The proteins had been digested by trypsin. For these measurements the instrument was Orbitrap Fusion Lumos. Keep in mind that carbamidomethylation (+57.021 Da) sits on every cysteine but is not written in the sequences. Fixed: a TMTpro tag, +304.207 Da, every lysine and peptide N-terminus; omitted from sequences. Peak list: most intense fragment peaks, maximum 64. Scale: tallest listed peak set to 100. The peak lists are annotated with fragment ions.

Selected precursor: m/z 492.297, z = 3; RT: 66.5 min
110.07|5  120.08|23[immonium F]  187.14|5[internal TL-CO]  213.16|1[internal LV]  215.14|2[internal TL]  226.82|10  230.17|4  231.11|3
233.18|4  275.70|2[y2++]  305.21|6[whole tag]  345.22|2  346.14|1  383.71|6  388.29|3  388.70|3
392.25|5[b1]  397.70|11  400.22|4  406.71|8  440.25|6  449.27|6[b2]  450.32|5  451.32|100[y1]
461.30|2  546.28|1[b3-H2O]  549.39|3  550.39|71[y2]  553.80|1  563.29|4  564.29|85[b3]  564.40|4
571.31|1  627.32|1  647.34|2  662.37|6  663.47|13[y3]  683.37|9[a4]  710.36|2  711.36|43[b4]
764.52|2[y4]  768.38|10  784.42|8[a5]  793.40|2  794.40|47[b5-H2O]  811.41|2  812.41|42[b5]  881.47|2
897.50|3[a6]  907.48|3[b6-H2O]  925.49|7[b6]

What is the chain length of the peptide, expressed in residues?
8 amino acid residues.

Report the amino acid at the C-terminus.
Lysine, i.e. K.

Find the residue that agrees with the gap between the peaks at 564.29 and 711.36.
The separation is 147.07, consistent with phenylalanine (F) at residue mass 147.07.

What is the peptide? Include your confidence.
SGDFTLVK, probability 0.99

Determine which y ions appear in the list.
y1, y2, y3 and y4.

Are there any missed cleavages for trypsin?
None were missed.

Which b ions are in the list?
b1, b2, b3, b4, b5 and b6.

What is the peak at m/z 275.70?
The m/z 275.70 peak is y2++, meaning the last 2 residues (VK), charge 2+.